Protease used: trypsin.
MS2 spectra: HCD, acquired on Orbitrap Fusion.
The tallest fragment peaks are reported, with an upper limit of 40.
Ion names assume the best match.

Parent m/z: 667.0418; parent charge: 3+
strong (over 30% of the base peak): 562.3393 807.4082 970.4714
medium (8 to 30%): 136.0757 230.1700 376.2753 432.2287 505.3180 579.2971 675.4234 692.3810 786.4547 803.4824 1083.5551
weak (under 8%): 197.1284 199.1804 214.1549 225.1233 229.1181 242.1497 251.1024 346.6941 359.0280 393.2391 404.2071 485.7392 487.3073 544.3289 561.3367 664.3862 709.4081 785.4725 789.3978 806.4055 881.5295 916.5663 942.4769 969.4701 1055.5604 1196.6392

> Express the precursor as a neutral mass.
Applying (m/z − 1.00728) × 3 yields 1998.104 Da.

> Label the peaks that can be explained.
[(376.2753, "y1 +K[TMT6plex]"), (505.3180, "y2 +E"), (562.3393, "y3 +G"), (675.4234, "y4 +L"), (803.4824, "y5 +Q"), (916.5663, "y6 +L"), (432.2287, "b2 +[TMT6plex]-SD"), (579.2971, "b3 +F"), (692.3810, "b4 +L"), (807.4082, "b5 +D"), (970.4714, "b6 +Y"), (1083.5551, "b7 +I"), (1196.6392, "b8 +L"), (487.3073, "y2-18"), (544.3289, "y3-18"), (785.4725, "y5-18"), (786.4547, "y5-17"), (393.2391, "y5-18^2"), (789.3978, "b5-18"), (664.3862, "a4"), (942.4769, "a6"), (1055.5604, "a7"), (214.1549, "internal-LQ-28"), (229.1181, "internal-LD"), (242.1497, "internal-LQ"), (136.0757, "imm(Y)"), (230.1700, "intact tag")]

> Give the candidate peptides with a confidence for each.
* [TMT6plex]-SDFLDYILQLGEK[TMT6plex] | 0.99

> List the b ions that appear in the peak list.
b2, b3, b4, b5, b6, b7 and b8.

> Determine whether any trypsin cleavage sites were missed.
No, none.

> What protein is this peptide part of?
Probable cytochrome P450 28a5 (Cyp28a5, Q9V419), residues 277 to 289.